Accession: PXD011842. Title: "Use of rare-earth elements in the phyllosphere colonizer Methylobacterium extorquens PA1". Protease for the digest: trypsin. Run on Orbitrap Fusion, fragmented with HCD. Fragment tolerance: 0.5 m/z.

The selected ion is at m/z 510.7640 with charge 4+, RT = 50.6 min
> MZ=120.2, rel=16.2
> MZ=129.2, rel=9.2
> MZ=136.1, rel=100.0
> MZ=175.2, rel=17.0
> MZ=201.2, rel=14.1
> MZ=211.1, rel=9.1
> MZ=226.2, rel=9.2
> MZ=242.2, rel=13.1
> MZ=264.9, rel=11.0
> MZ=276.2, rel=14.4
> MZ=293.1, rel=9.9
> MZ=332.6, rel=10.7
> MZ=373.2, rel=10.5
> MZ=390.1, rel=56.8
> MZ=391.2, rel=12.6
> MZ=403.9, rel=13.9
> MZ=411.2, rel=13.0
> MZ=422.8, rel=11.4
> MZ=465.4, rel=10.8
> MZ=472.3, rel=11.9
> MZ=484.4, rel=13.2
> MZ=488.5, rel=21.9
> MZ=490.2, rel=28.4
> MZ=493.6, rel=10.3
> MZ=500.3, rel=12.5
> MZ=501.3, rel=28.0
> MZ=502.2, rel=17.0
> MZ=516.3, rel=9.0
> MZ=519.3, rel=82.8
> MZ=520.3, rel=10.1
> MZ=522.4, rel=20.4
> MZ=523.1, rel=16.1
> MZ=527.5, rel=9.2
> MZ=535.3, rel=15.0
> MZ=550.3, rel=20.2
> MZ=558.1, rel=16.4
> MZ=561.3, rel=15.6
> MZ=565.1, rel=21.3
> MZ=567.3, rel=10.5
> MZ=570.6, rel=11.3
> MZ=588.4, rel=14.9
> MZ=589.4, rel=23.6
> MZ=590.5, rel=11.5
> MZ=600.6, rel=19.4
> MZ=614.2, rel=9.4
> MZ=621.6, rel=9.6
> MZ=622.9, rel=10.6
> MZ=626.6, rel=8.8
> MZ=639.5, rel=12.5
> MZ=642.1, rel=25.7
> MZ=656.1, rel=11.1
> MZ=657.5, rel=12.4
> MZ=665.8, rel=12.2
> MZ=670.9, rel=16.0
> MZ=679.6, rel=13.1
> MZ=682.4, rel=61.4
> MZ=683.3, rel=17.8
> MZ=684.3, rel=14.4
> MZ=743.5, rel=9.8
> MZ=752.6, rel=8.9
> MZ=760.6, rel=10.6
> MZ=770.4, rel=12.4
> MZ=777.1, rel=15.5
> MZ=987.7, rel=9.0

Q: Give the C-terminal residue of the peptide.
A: Arginine (R)

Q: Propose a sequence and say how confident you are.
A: YGLRVPGKDIAGMYENTR
How sure: 99%

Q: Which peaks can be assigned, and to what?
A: immonium Y = 136.1, y1 = 175.2, y2 = 276.2, y3-NH3 = 373.2, y3 = 390.1, y3+i = 391.2, b4-H2O = 472.3, b4 = 490.2, y4 = 519.3, y4+i = 520.3, b10^2 = 550.3, b5 = 589.4, b5+i = 590.5, y5 = 682.4, y5+i = 683.3, b7 = 743.5

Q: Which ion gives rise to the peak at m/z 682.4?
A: The peak at m/z 682.4 is the ion y5, which here means the last 5 residues (YENTR), charge 1+.